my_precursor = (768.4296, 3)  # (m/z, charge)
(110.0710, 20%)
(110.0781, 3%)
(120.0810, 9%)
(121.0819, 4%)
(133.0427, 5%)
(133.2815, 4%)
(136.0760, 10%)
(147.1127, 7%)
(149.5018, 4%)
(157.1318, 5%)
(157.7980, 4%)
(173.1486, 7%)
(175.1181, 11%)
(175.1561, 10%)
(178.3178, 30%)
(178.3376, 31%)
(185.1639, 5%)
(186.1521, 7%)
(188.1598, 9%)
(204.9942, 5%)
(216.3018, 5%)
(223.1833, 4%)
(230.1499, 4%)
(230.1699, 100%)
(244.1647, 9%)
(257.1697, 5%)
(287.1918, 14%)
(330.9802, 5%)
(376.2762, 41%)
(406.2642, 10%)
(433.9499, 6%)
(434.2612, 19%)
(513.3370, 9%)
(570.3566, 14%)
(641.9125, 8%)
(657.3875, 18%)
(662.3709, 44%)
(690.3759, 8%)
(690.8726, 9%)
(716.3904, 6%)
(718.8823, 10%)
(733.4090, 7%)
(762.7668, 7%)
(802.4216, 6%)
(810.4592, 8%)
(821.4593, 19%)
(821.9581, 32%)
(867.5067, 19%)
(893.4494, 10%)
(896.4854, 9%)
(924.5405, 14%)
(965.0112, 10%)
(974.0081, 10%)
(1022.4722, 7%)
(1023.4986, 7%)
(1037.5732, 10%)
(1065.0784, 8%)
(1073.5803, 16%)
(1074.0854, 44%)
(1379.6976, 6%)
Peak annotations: 110.0710 H immonium, 120.0810 F immonium, 133.0427 C(cam) immonium, 230.1699 intact tag, 257.1697 y2++, 287.1918 b1+, 376.2762 y1+, 406.2642 a2+, 434.2612 b2+, 513.3370 y2+, 570.3566 y3+, 657.3875 y4+, 662.3709 b4+, 690.3759 b8++, 690.8726 b8++ isotope, 718.8823 b9++, 733.4090 b5+, 762.7668 parent-NH3+++, 821.4593 y11++, 821.9581 y11++ isotope, 893.4494 b6+, 924.5405 y7+, 1022.4722 b7+
First choice: (tmt)-GFLDAC(cam)EK(tmt)GPLSGHK(tmt)
Conf.: 0.99
Theoretical neutral mass: 2302.2712 Da
Error: -1.8 ppm
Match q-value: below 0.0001
Source protein: Elongation factor G, mitochondrial (GFM1, Q96RP9)
Precursor neutral mass: 2302.267 Da
Stretches of unproven order: L3-D4, P10-L11

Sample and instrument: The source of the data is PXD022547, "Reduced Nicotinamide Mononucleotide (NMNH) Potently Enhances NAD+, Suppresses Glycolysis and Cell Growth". Source species: Homo sapiens. The proteins had been digested by trypsin. Spectra from Orbitrap Fusion Lumos, fragmentation method HCD.